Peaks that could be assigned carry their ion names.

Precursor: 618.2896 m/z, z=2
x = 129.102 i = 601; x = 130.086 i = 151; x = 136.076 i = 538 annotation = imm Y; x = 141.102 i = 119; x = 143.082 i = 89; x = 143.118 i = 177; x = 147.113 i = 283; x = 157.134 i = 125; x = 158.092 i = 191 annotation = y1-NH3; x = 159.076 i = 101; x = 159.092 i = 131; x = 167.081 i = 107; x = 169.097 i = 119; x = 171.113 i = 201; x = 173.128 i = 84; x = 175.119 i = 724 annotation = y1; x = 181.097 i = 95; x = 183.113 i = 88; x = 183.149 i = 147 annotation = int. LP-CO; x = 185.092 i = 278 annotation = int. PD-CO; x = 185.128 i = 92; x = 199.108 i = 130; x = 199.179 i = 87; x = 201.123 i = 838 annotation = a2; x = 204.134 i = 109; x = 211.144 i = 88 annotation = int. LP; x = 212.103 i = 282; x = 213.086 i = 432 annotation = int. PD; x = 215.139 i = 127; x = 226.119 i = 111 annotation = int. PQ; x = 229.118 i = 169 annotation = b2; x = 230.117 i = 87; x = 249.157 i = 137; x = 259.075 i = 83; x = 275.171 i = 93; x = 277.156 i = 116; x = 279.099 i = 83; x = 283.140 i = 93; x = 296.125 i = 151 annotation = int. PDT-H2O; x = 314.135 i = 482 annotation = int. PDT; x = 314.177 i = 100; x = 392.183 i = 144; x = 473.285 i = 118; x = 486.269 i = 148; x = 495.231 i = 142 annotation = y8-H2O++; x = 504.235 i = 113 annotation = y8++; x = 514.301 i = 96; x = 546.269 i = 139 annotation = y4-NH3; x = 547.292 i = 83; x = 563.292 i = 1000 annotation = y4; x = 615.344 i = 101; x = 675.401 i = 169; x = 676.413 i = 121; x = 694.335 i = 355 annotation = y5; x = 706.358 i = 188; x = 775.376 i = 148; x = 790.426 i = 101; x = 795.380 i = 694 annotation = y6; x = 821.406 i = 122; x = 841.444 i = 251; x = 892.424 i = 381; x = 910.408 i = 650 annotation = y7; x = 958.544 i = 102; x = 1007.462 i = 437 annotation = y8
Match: DLPDTMPQYR [99%]
Modifications: none | Theoretical neutral mass: 1234.5652 Da | From protein: NADH-quinone oxidoreductase subunit D (nuoD, Q1LPW0) | Location: 162-171 | Measured neutral mass: 1234.565 Da

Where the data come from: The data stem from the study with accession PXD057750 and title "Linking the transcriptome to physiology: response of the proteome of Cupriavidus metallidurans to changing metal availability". The sample was taken from Cupriavidus metallidurans CH34. Ultrasonication, ultracentrifugation into soluble and membrane fractions, SP3 digestion with trypsin/Lys-C, C18 cleanup; 180 min nanoLC gradient, Orbitrap Exploris 480 with FAIMS, label-free. The sample: medium: Tris-buffered mineral salt medium with sodium gluconate. Proteolysis: trypsin. Measured on Orbitrap Exploris 480 (HCD).